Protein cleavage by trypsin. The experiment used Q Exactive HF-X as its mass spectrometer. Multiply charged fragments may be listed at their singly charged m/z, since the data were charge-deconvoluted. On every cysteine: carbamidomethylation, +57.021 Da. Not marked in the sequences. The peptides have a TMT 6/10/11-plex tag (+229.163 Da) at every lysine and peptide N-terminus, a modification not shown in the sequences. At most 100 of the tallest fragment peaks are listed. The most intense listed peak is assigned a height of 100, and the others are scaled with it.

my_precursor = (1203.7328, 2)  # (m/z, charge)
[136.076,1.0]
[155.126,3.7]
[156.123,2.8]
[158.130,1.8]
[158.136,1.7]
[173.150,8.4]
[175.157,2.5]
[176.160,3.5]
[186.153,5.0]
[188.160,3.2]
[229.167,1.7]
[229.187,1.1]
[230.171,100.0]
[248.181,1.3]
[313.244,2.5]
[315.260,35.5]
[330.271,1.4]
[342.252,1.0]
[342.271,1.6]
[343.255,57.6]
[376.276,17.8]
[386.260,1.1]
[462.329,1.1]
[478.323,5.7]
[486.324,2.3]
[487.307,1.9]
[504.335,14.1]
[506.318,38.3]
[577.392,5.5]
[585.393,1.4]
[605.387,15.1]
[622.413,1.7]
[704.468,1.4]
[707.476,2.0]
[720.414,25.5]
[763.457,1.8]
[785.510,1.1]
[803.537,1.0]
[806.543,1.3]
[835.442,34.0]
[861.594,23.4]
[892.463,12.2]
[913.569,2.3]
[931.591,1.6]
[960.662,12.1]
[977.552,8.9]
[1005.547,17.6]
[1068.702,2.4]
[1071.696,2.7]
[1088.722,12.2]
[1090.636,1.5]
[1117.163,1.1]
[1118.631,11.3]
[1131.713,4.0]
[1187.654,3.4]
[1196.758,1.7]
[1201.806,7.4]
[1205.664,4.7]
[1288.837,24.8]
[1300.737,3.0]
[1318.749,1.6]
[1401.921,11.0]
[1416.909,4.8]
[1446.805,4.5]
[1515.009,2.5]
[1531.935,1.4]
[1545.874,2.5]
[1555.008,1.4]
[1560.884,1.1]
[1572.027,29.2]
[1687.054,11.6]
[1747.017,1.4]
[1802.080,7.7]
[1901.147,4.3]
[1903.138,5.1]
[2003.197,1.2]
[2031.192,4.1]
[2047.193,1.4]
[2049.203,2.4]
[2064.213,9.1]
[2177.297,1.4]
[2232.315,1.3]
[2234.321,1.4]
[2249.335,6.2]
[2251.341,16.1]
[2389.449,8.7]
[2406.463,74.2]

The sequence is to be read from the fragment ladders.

The precursor at m/z 1203.7328 with charge 2+ has a neutral mass of 2405.451 Da.

y fragments, read from the C-terminus, starting with one water and one proton (19.018):
y1 376.276: +357.258 = K(+229.16)
y2 504.335: +128.059 = Q
y3 861.594: +357.259 = K(+229.16)
y4 960.662: +99.068 = V
y5 1088.722: +128.060 = Q
y6 1201.806: +113.084 = L/I
y7 1288.837: +87.031 = S
y8 1401.921: +113.084 = L/I
y9 1515.009: +113.088 = L/I
y10 1572.027: +57.018 = G
y11 1687.054: +115.027 = D
y12 1802.080: +115.026 = D
y13 1901.147: +99.067 = V
y14 2064.213: +163.066 = Y
Whole peptide (MH+) minus the last y ion: 342.25 = L/I with the terminal +229.16

b ions in order from the N-terminus, measured from a proton (1.007):
b1 343.255: +342.248 = L/I with the terminal +229.16
b2 506.318: +163.063 = Y
b3 605.387: +99.069 = V
b4 720.414: +115.027 = D
b5 835.442: +115.028 = D
b6 892.463: +57.021 = G
b7 1005.547: +113.084 = L/I
b8 1118.631: +113.084 = L/I
b9 1205.664: +87.033 = S
b10 1318.749: +113.085 = L/I
b11 1446.805: +128.056 = Q
b12 1545.874: +99.069 = V
b13 1903.138: +357.264 = K(+229.16)
b14 2031.192: +128.054 = Q
From the final b ion to the whole peptide (MH+ minus water): 357.26 = K(+229.16)

Sequence matched: IYVDDGLISLQVKQK (theoretical mass 2405.450 Da). Caveat: nothing in these steps tells L from I.

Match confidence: 0.99
Interpreted peaks: 376.276 y1, 504.335 y2, 861.594 y3, 960.662 y4, 1088.722 y5, 1201.806 y6, 1288.837 y7, 1401.921 y8, 1515.009 y9, 1572.027 y10, 1687.054 y11, 1802.080 y12, 1901.147 y13, 2064.213 y14, 343.255 b1, 506.318 b2, 605.387 b3, 720.414 b4, 835.442 b5, 892.463 b6, 1005.547 b7, 1118.631 b8, 1205.664 b9, 1318.749 b10, 1446.805 b11, 1545.874 b12, 1903.138 b13, 2031.192 b14, 486.324 y2-H2O, 487.307 y2-NH3, 1071.696 y5-NH3, 1555.008 y10-NH3, 2047.193 y14-NH3, 1187.654 b9-H2O, 1300.737 b10-H2O, 315.260 a1, 478.323 a2, 577.392 a3, 977.552 a7, 1090.636 a8, 2003.197 a14, 2406.463 prec, 585.393 internal QVK, 136.076 immonium Y, 230.171 intact tag